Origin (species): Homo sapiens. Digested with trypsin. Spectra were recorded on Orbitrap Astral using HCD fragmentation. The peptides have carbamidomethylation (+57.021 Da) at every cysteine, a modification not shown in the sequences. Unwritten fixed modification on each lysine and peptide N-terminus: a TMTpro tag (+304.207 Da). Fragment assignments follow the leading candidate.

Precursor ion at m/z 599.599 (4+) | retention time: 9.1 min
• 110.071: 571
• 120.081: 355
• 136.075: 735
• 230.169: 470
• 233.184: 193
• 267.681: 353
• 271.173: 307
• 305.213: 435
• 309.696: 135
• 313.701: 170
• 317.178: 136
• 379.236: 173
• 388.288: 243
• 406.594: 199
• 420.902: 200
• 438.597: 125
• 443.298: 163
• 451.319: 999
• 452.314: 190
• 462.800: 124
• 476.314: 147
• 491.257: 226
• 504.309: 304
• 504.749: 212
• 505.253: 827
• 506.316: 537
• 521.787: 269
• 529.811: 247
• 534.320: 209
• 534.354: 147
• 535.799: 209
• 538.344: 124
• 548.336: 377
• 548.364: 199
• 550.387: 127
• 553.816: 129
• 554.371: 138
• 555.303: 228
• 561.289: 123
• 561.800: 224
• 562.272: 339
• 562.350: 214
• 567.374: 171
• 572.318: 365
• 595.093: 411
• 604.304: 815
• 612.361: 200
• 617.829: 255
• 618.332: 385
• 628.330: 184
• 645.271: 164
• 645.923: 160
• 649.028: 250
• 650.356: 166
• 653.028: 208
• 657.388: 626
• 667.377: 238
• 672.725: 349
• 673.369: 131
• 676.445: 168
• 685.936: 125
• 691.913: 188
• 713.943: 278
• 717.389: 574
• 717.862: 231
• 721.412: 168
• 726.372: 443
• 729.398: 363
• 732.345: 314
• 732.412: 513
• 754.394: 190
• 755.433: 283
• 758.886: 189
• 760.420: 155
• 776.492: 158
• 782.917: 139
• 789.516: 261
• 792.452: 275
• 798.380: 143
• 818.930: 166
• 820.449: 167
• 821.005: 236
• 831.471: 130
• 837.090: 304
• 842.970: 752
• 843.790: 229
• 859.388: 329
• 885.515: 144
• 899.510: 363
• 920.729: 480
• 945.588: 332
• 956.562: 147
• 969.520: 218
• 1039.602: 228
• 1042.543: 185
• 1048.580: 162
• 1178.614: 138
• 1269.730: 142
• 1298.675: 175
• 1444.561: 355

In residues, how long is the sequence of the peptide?
12 residues in total.

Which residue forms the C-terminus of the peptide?
Lysine, written K.

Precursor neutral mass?
2394.367 Da, i.e. (m/z − 1.00728) × 4.

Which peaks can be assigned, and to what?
{"451.319": "y(1)+ +K", "969.520": "y(5)+", "504.309": "b(2)+ +QA", "667.377": "b(3)+ +Y", "657.388": "b(6)++ +VDK", "842.970": "b(9)++ +LEE", "899.510": "b(10)++ +L", "534.354": "y(2)-CH4SO+", "650.356": "b(3)-NH3+", "476.314": "a(2)+", "595.093": "parent-H2O++++", "136.075": "imm(Y)", "305.213": "cleaved tag"}

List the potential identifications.
QAYVDKLEELM(+15.99)K - almost certain, 98%

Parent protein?
Heat shock protein 105 kDa (HSPH1, Q92598), residues 686 to 697.

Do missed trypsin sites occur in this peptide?
Missed cleavages: 1; C-terminal to K6.

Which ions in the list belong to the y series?
y1 and y5.